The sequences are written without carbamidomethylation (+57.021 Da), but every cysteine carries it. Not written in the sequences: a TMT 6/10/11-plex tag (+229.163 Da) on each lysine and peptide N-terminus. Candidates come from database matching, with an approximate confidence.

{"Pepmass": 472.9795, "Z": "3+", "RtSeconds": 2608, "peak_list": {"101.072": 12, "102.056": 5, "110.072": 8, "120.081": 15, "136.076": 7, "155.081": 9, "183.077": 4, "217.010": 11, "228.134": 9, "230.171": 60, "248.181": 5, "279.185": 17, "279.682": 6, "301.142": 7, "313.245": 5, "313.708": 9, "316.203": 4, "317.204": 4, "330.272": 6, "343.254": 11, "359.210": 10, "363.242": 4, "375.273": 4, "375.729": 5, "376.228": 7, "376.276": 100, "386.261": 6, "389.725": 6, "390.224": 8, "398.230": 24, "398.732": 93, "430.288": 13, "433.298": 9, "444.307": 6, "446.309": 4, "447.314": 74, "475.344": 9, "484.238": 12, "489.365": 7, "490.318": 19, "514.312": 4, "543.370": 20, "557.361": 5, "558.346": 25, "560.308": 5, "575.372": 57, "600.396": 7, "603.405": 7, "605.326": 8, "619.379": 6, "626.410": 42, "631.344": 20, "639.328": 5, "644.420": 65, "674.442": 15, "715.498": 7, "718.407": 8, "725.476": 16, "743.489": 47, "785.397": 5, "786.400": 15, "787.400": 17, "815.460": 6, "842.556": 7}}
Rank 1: LSITVVQAK
ID confidence: 0.99
Mods: only the fixed ones | Theoretical neutral mass: 1415.9117 Da | Explained intensity: 55% | Cleavages seen: 8 of 8 | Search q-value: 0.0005 | Protein: Toll-interacting protein (Tollip, A2RUW1) | Taxon: Rattus norvegicus | Precursor neutral mass: 1415.917 Da
Fragment annotation: 101.072 is Q immonium, 228.134 is internal VQ, 230.171 is intact tag, 343.254 is b1, 376.276 is y1, 430.288 is b2, 447.314 is y2, 543.370 is b3, 557.361 is y3-H2O, 558.346 is y3-NH3, 575.372 is y3, 626.410 is b4-H2O, 644.420 is b4, 674.442 is y4, 715.498 is a5, 725.476 is b5-H2O, 743.489 is b5, 842.556 is b6

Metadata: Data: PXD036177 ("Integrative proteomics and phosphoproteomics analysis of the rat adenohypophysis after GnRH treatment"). Sample organism: Rattus norvegicus. Sample conditions: material: adenohypophysis; multiplexed conditions: negative control and GnRH (gonadorelin) treated. The protease used was trypsin. The fragmentation method was HCD, and the measurements were made on Q Exactive HF.